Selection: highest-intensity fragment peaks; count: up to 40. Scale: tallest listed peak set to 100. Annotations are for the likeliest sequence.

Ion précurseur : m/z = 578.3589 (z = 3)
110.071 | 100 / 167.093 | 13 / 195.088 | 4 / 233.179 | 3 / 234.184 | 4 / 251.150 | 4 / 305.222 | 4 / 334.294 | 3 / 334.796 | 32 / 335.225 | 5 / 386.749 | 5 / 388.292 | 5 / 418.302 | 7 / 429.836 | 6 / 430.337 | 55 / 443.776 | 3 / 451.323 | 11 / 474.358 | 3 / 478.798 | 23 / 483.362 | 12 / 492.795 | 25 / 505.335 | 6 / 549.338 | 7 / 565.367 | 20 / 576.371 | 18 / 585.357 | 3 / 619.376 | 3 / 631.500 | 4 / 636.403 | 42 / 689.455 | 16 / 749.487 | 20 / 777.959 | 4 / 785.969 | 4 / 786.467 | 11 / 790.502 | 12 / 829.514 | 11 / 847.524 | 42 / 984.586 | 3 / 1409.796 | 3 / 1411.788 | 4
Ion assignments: 451.323: y_1+; 565.367: y_2+; 636.403: y_3+; 749.487: y_4+; 443.776: y_5++; 418.302: b_1+; 505.335: b_2+; 576.371: b_3+; 689.455: b_4+; 790.502: b_5+; 847.524: b_6+; 984.586: b_7+; 492.795: b_7++; 549.338: b_8++; 619.376: y_3-NH3+; 829.514: b_6-H2O+; 167.093: int GH-CO; 195.088: int GH; 251.150: int HL; 110.071: immonium H
First choice: (tmtpro)-ISALTGHLANK(tmtpro)
Conf.: high
Modifications: a TMTpro tag on the N-terminus and a TMTpro tag on K11 | Formula: C65[13C]14H135N17[15N]4O21 | Protein: Ankycorbin (Rai14, Q9EP71) | Residues whose order the peaks leave open: none

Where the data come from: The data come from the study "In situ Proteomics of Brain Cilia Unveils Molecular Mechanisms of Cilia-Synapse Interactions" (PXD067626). The sample was sourced from Mus musculus. The sample: extract: streptavidin-enriched biotinylated proteins; fraction: fraction 1. The peptides result from digestion with trypsin. Fragment ions were generated by HCD.